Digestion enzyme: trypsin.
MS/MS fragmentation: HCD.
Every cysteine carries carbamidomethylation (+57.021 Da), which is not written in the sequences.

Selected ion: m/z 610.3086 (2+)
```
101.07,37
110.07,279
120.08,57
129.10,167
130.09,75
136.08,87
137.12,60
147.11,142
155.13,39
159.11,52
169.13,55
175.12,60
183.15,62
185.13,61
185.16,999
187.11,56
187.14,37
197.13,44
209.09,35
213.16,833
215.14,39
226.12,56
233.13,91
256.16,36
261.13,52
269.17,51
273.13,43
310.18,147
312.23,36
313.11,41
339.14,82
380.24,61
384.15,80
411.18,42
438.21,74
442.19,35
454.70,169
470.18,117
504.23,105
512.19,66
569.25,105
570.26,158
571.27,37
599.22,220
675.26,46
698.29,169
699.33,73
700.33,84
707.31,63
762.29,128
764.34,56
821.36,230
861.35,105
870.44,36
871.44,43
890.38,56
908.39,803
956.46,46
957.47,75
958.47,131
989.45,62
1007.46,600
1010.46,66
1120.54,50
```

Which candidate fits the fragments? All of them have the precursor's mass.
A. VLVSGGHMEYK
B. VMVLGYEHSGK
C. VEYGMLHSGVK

The answer is A.

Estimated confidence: 0.99
Peak assignments:
147.11 y1
310.18 y2
570.26 y4
707.31 y5
764.34 y6
821.36 y7
411.18 y7²⁺
908.39 y8
454.70 y8²⁺
1007.46 y9
504.23 y9²⁺
1120.54 y10
213.16 b2
312.23 b3
129.10 y1-H2O
130.09 y1-NH3
890.38 y8-H2O
989.45 y9-H2O
185.16 a2
159.11 internal-VS-CO
187.11 internal-VS
339.14 internal-SGGH
110.07 immonium H
136.08 immonium Y